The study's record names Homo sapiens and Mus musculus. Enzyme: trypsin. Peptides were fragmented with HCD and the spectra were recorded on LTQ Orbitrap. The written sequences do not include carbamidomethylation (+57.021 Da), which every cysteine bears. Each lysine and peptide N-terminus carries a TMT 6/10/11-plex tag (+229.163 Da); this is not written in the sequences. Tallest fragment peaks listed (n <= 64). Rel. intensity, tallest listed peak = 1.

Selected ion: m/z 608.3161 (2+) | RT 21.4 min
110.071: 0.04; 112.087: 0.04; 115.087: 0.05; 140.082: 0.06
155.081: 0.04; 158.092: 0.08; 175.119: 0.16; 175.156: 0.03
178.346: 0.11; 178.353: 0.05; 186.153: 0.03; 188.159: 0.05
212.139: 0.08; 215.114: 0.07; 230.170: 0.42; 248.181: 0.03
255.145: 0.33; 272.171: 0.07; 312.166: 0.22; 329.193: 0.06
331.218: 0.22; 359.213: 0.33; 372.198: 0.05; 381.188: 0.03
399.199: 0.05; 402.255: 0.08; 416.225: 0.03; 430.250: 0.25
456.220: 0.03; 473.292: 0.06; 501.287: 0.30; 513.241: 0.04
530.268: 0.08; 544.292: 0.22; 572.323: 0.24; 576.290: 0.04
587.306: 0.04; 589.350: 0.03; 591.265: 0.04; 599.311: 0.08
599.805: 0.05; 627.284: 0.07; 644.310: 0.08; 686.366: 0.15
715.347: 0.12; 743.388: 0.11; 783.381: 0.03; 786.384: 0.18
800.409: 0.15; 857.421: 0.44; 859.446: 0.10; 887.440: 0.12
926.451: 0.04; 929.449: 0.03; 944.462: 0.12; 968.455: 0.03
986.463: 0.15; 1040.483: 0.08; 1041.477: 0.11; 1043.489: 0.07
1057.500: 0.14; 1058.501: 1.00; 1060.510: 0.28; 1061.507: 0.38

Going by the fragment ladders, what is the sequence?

Since the precursor at m/z 608.3161 has charge 2+, its neutral mass is 1214.618 Da.

From a start of water plus a proton (19.018), the y ions read from the C-terminal end:
y1 175.119: +156.101 = R
y2 272.171: +97.052 = P
y3 329.193: +57.022 = G
y4 416.225: +87.032 = S
y? 530.268: +114.043 = perhaps N, or G + G
y? 644.310: +114.042 = N
y? 715.347: +71.037 = A
y? 786.384: +71.037 = A
y? 857.421: +71.037 = A
Last y -> MH+ (whole peptide): 358.20 = E with the terminal +229.16

b series, reading in from the N-terminus, initial value a proton (1.007):
b1 359.213: +358.206 = E with the terminal +229.16
b2 430.250: +71.037 = A
b3 501.287: +71.037 = A
b4 572.323: +71.036 = A
b5 686.366: +114.043 = N
b6 743.388: +57.022 = G
b7 800.409: +57.021 = G
b8 887.440: +87.031 = S
b9 944.462: +57.022 = G
Last b ion to MH+ minus water: 253.15 = maybe P + R; order not shown

The matching peptide is EAAANGGSGPR; 1214.621 Da is its calculated mass.

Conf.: 99%
Annotation:
  112.09 imm. R-NH3
  155.08 internal-GP
  158.09 y1-NH3
  175.12 y1
  230.17 whole tag
  255.15 y2-NH3
  272.17 y2
  312.17 y3-NH3
  329.19 y3
  331.22 a1
  359.21 b1
  399.20 y4-NH3
  402.26 a2
  416.23 y4
  430.25 b2
  456.22 y5-NH3
  473.29 a3
  501.29 b3
  513.24 y6-NH3
  530.27 y6
  572.32 b4
  599.31 precursor-H2O^2+
  599.81 precursor-NH3^2+
  627.28 y7-NH3
  644.31 y7
  686.37 b5
  715.35 y8
  743.39 b6
  783.38 b7-NH3
  786.38 y9
  800.41 b7
  857.42 y10
  859.45 a8
  887.44 b8
  926.45 b9-H2O
  944.46 b9